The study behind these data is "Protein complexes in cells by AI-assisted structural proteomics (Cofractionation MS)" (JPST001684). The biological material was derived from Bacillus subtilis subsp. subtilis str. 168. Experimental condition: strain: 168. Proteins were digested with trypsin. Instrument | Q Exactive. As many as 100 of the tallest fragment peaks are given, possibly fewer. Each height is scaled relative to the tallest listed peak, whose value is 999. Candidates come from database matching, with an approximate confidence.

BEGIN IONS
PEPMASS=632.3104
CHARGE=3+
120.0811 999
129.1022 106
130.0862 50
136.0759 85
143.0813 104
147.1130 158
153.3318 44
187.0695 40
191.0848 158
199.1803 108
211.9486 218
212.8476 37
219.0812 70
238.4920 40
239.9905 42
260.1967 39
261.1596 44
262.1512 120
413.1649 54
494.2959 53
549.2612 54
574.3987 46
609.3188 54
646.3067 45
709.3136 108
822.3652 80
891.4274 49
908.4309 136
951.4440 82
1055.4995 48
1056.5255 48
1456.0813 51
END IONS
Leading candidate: NPDEALSLFGNQDSFLK
Posterior probability: 90%
Mods: none; Chemical formula: C84H127N21O29; Calculated monoisotopic mass: 1893.9109 Da; Precursor mass error: -0.8 ppm; Source protein: PhoH-like protein (phoH, P46343); Taxon: Bacillus subtilis; Measured neutral mass: 1893.909 Da; Residues whose order the peaks leave open: N1-L8, G10-Q12, S14-F15
Fragment annotation: immonium F (120.0811), y1 (147.1130), y8 (908.4309), b7-H2O (709.3136), y1-H2O (129.1022), internal PDEA (413.1649), y5 (609.3188), y4 (494.2959), y1-NH3 (130.0862), y8-NH3 (891.4274), y9 (1055.4995), internal LF (261.1596), y2 (260.1967)